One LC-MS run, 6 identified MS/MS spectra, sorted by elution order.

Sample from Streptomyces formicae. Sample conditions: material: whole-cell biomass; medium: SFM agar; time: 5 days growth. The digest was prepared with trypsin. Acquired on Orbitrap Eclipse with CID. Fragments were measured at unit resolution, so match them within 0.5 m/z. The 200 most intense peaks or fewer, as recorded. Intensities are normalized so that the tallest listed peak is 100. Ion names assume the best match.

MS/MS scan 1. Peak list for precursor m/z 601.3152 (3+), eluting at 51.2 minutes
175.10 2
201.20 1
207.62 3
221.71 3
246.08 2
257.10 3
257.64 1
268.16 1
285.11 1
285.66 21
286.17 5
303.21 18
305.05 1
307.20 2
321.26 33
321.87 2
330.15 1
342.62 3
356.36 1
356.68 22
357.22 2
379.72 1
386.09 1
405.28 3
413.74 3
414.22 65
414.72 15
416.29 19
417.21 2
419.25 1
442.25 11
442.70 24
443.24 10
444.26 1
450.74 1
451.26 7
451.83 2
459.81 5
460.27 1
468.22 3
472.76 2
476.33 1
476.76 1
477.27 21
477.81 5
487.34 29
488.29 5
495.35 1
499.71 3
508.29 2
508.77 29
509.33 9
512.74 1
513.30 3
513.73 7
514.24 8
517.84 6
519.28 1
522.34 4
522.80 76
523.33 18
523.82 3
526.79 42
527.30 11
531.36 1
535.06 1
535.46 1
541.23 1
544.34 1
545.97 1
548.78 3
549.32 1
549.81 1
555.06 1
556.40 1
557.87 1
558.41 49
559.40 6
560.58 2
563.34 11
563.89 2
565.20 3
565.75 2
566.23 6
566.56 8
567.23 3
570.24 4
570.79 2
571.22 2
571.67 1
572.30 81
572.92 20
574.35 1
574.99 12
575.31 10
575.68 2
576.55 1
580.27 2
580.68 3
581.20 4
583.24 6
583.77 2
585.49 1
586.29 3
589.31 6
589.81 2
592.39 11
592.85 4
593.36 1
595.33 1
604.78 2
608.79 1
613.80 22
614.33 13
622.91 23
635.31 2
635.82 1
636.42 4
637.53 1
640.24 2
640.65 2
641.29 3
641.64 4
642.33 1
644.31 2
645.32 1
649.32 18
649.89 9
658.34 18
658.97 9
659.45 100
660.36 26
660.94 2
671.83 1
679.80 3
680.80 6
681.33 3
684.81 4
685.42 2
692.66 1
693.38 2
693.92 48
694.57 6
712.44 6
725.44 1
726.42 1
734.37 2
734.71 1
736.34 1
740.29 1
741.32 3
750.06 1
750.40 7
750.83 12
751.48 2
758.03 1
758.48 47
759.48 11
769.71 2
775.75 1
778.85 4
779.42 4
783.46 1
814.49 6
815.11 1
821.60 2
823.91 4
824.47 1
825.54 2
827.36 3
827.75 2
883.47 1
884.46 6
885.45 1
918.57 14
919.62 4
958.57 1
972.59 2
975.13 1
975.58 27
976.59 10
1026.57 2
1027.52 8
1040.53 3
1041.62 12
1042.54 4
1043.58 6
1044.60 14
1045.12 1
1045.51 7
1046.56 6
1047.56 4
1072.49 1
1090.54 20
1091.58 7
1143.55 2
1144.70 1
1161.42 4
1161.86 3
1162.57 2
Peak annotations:
| m/z | ion |
|---|---|
| 175.10 | y1+ |
| 303.21 | y3+ |
| 416.29 | y4+ |
| 487.34 | y5+ |
| 558.41 | y6+ |
| 659.45 | y7+ |
| 758.48 | y8+ |
| 918.57 | y9+ |
| 459.81 | y9++ |
| 975.58 | y10+ |
| 1090.54 | y11+ |
| 442.25 | b1+ |
| 513.30 | b2+ |
| 285.66 | b3++ |
| 321.26 | b4++ |
| 712.44 | b5+ |
| 356.68 | b5++ |
| 414.72 | b6++ |
| 884.46 | b7+ |
| 442.70 | b7++ |
| 1044.60 | b8+ |
| 522.80 | b8++ |
| 1143.55 | b9+ |
| 572.30 | b9++ |
| 622.91 | b10++ |
| 658.34 | b11++ |
| 693.92 | b12++ |
| 750.83 | b13++ |
| 814.49 | b15++ |
| 1026.57 | b8-H2O+ |
| 563.34 | b9-H2O++ |
| 613.80 | b10-H2O++ |
| 649.32 | b11-H2O++ |
| 417.21 | y4+ M+1 |
| 559.40 | y6+ M+1 |
| 660.36 | y7+ M+1 |
| 759.48 | y8+ M+1 |
| 885.45 | b7+ M+1 |
| 919.62 | y9+ M+1 |
| 976.59 | y10+ M+1 |
| 1091.58 | y11+ M+1 |
| 1144.70 | b9+ M+1 |
Top hit: [TMTpro]-HAGAADGC[Carbamidomethyl]VTAALGAR [99%]
Calculated mass: 1800.9226 Da | Intensity explained: 57%

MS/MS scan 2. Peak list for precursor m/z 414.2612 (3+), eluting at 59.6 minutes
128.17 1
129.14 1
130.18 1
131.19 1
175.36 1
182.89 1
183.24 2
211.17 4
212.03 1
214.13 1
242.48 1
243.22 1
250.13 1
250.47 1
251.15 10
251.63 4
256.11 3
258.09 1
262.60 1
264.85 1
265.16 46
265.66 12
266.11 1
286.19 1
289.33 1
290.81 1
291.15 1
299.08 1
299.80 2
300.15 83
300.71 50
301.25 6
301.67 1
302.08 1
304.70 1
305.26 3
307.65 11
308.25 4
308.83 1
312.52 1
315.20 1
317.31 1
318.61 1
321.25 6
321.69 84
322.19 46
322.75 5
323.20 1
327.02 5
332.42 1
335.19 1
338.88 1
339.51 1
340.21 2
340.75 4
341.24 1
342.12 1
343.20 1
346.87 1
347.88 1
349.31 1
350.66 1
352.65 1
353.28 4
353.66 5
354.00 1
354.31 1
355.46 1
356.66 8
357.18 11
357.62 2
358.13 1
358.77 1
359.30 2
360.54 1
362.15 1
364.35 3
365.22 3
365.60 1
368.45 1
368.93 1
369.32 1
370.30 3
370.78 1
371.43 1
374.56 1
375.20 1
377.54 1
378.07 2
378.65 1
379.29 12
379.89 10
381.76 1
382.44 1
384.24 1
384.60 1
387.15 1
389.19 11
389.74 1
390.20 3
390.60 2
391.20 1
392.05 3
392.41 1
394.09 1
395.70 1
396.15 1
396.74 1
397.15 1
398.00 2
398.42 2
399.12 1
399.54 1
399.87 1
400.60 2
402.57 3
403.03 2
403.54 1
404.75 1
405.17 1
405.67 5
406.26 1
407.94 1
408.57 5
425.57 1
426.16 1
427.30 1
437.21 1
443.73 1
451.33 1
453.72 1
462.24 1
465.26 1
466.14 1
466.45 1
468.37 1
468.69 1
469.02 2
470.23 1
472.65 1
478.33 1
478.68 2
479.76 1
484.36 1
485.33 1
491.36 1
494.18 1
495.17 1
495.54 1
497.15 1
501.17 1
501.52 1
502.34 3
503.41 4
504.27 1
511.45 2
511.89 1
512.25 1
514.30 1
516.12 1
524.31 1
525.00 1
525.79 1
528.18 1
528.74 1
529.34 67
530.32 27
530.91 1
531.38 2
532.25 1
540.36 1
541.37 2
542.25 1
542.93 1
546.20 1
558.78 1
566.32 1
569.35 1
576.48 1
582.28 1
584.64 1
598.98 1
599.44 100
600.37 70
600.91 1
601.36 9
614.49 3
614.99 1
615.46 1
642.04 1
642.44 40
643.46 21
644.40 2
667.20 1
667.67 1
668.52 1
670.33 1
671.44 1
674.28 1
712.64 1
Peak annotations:
| m/z | ion |
|---|---|
| 389.19 | y3+ |
| 502.34 | y4+ |
| 599.44 | y5+ |
| 300.15 | y5++ |
| 357.18 | y6++ |
| 529.34 | b2+ |
| 265.16 | b2++ |
| 642.44 | b3+ |
| 321.69 | b3++ |
| 370.30 | b4++ |
| 364.35 | a1+ |
| 614.49 | a3+ |
| 530.32 | b2+ M+1 |
| 643.46 | b3+ M+1 |
Top hit: [TMTpro]-SHLPITIR [95%]
Calculated mass: 1239.7624 Da | Intensity explained: 52%

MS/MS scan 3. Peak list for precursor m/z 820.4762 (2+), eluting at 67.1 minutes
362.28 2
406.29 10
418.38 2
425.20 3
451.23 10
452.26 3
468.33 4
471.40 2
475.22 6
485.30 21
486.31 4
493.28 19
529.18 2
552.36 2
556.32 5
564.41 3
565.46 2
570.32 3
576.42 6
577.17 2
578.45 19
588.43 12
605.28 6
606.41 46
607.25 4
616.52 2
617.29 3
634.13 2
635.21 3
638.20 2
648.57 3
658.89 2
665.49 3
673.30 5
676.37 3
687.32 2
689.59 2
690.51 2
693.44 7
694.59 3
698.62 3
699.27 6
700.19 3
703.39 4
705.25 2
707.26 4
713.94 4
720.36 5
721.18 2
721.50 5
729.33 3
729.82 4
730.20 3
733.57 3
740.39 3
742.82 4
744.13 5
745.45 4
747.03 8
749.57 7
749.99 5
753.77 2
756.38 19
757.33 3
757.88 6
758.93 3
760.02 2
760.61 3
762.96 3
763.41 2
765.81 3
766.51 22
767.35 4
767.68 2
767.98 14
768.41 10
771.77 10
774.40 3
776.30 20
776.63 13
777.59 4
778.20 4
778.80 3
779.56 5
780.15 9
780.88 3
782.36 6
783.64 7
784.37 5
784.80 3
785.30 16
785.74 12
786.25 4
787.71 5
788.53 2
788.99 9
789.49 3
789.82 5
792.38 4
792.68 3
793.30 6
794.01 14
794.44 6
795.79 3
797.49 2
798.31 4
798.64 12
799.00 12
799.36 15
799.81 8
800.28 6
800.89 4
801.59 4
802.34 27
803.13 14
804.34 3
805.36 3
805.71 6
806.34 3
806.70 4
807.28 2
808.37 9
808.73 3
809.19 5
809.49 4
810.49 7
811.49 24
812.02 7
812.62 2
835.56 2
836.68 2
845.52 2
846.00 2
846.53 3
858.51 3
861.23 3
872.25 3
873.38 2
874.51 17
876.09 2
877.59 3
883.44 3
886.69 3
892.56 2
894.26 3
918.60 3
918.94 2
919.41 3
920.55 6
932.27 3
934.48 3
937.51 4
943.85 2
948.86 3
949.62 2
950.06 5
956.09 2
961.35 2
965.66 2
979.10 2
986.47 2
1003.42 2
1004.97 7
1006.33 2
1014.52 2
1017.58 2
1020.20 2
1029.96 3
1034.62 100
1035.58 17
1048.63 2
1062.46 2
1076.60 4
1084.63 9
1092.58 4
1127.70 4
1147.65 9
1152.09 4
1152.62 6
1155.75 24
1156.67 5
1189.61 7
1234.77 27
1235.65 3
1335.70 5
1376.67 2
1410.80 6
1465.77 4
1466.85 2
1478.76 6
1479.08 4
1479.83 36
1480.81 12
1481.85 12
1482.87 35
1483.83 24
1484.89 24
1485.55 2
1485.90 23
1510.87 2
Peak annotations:
| m/z | ion |
|---|---|
| 485.30 | y5+ |
| 556.32 | y6+ |
| 766.51 | y8+ |
| 1034.62 | y11+ |
| 1147.65 | y12+ |
| 1234.77 | y13+ |
| 406.29 | b1+ |
| 493.28 | b2+ |
| 606.41 | b3+ |
| 703.39 | b4+ |
| 874.51 | b6+ |
| 1084.63 | b8+ |
| 1155.75 | b9+ |
| 588.43 | b3-H2O+ |
| 578.45 | a3+ |
| 846.53 | a6+ |
| 811.49 | parent-H2O++ |
| 486.31 | y5+ M+1 |
| 607.25 | b3+ M+1 |
| 767.35 | y8+ M+1 |
| 1035.58 | y11+ M+1 |
| 1156.67 | b9+ M+1 |
Top hit: [TMTpro]-TSLPGNPLAPAAAR [99%]
Calculated mass: 1638.9378 Da | Intensity explained: 30%

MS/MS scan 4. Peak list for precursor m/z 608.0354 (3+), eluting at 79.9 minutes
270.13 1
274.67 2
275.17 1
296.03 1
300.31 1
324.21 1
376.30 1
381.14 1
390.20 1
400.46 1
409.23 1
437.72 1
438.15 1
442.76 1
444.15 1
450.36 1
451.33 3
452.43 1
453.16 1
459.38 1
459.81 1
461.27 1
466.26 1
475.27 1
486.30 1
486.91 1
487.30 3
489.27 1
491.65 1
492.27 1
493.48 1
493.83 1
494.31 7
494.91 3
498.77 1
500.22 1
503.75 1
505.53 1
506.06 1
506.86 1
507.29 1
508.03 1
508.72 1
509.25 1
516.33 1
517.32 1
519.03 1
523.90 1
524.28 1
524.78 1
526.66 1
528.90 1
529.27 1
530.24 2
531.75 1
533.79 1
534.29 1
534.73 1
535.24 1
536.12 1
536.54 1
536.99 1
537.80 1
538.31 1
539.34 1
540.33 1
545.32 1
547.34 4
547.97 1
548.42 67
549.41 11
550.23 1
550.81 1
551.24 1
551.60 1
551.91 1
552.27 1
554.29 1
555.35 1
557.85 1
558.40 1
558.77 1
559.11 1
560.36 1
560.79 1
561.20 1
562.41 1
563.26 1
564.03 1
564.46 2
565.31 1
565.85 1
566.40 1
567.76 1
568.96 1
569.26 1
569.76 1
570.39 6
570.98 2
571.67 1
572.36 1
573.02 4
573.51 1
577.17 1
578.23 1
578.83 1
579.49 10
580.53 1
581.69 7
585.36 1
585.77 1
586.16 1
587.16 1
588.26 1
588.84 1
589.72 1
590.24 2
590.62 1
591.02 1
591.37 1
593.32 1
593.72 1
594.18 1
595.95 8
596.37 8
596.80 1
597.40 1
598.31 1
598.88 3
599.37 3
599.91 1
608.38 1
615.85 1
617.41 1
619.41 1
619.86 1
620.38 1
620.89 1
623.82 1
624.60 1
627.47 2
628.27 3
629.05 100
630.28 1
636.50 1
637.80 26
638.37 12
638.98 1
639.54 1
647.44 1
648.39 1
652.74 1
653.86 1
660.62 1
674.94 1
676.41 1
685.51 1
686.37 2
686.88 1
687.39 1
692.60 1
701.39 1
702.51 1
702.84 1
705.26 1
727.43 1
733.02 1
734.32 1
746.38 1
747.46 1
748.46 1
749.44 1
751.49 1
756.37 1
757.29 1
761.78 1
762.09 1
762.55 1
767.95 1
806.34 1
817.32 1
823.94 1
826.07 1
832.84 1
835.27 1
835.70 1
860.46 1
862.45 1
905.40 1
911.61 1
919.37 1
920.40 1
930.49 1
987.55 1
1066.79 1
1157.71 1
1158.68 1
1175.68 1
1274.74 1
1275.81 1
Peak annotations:
| m/z | ion |
|---|---|
| 451.33 | y1+ |
| 548.42 | y2+ |
| 274.67 | y2++ |
| 590.24 | b3+ |
| 494.31 | b7++ |
| 637.80 | b10++ |
| 629.05 | b10-H2O++ |
| 579.49 | b9-H2O++ or y8-H2O++ |
| 452.43 | y1+ M+1 |
| 549.41 | y2+ M+1 |
Top hit: [TMTpro]-DLGGLNLSTVPK[TMTpro] [90%]
Calculated mass: 1821.0857 Da | Intensity explained: 58%

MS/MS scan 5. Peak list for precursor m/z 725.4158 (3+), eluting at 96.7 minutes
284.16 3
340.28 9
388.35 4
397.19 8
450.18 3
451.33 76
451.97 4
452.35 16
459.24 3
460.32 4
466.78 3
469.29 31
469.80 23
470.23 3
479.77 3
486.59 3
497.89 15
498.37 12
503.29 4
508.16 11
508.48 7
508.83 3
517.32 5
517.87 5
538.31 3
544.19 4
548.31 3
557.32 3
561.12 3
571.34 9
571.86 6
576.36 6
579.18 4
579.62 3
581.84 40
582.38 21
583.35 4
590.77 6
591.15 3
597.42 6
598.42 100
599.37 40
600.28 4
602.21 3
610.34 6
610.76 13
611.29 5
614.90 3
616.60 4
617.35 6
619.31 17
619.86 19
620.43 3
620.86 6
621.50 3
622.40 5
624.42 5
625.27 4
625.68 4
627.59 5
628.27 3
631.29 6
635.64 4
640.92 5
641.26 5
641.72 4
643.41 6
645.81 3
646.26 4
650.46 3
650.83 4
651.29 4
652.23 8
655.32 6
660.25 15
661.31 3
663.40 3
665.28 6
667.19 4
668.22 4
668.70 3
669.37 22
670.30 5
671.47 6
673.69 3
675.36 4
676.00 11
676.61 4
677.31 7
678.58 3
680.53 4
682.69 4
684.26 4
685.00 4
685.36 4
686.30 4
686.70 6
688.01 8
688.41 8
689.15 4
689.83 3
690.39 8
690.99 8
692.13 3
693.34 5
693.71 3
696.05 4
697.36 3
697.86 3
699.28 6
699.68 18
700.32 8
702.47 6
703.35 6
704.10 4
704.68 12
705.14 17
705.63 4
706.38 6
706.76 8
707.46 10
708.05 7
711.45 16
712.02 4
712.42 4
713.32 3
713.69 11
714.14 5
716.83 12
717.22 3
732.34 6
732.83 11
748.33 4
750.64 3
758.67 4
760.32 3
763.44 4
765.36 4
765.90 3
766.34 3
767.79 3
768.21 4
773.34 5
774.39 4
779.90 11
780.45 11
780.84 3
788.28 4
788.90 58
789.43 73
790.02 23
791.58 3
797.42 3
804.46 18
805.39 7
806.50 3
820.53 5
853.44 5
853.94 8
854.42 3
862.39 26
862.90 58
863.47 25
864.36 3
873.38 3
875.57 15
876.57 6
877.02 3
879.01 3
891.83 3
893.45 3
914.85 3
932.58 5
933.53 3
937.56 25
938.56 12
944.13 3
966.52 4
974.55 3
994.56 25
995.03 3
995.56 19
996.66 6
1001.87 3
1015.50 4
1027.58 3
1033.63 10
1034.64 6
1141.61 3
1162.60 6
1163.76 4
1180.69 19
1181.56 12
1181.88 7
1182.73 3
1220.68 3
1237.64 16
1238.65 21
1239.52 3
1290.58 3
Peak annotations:
| m/z | ion |
|---|---|
| 451.33 | y1+ |
| 598.42 | y2+ |
| 711.45 | y3+ |
| 937.56 | y5+ |
| 469.29 | y5++ |
| 994.56 | y6+ |
| 497.89 | y6++ |
| 1141.61 | y7+ |
| 571.34 | y7++ |
| 804.46 | b5+ |
| 875.57 | b6+ |
| 932.58 | b7+ |
| 1033.63 | b8+ |
| 1180.69 | b9+ |
| 1237.64 | b10+ |
| 619.31 | b10++ |
| 788.90 | b13++ |
| 862.90 | b14++ |
| 581.84 | b9-H2O++ |
| 779.90 | b13-H2O++ |
| 599.37 | y2+ M+1 |
| 805.39 | b5+ M+1 |
| 876.57 | b6+ M+1 |
| 933.53 | b7+ M+1 |
| 938.56 | y5+ M+1 |
| 1034.64 | b8+ M+1 |
| 1181.56 | b9+ M+1 |
Top hit: [TMTpro]-VSDVVAGTFGPELFK[TMTpro] [99%]
Calculated mass: 2173.2280 Da | Intensity explained: 37%

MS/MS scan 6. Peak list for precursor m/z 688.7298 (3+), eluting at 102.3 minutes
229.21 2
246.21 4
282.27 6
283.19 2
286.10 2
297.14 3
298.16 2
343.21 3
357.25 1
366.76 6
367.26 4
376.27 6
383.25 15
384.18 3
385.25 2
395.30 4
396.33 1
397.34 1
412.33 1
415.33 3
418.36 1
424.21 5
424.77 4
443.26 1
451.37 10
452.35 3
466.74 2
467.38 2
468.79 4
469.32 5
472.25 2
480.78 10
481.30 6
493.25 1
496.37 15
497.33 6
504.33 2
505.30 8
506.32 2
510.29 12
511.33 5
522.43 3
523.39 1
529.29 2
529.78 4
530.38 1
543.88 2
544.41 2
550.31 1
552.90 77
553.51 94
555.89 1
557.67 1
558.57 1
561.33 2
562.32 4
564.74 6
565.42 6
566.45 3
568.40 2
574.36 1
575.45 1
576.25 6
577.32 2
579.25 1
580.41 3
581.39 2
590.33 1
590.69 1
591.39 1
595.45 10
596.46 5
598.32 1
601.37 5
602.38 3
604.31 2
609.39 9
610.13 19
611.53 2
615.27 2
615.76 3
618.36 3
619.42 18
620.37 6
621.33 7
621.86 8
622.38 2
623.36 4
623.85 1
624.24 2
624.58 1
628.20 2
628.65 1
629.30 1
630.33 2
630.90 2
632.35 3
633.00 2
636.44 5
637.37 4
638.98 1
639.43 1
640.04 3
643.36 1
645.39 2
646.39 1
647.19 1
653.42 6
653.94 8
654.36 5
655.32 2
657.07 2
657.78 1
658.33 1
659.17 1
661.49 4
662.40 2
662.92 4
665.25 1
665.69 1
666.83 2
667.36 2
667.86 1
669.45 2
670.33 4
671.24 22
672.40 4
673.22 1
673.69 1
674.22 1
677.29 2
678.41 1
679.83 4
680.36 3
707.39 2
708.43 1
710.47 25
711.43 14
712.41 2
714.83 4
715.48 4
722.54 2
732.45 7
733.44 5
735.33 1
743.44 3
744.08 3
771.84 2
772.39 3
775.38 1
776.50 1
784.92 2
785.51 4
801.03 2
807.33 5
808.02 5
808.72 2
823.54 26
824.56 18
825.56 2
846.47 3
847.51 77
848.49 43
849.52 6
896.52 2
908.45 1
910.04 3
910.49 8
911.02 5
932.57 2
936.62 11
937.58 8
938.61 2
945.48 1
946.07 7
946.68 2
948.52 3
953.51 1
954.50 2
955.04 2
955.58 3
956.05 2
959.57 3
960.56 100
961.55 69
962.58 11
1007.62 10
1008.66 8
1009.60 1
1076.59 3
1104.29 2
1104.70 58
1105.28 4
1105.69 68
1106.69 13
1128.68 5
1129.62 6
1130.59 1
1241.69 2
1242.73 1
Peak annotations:
| m/z | ion |
|---|---|
| 246.21 | y2+ |
| 383.25 | y3+ |
| 496.37 | y4+ |
| 595.45 | y5+ |
| 710.47 | y6+ |
| 823.54 | y7+ |
| 936.62 | y8+ |
| 1007.62 | y9+ |
| 1104.70 | y10+ |
| 552.90 | y10++ |
| 609.39 | y11++ |
| 376.27 | b1+ |
| 505.30 | b2+ |
| 562.32 | b3+ |
| 619.42 | b4+ |
| 732.45 | b5+ |
| 847.51 | b6+ |
| 960.56 | b7+ |
| 480.78 | b7++ |
| 1128.68 | b9+ |
| 621.86 | b10++ |
| 384.18 | y3+ M+1 |
| 497.33 | y4+ M+1 |
| 506.32 | b2+ M+1 |
| 620.37 | b4+ M+1 |
| 711.43 | y6+ M+1 |
| 848.49 | b6+ M+1 |
| 937.58 | y8+ M+1 |
| 961.55 | b7+ M+1 |
| 1008.66 | y9+ M+1 |
Top hit: [TMTpro]-AEGGLDIPALLDVLHAR [99%]
Calculated mass: 2063.1700 Da | Intensity explained: 49%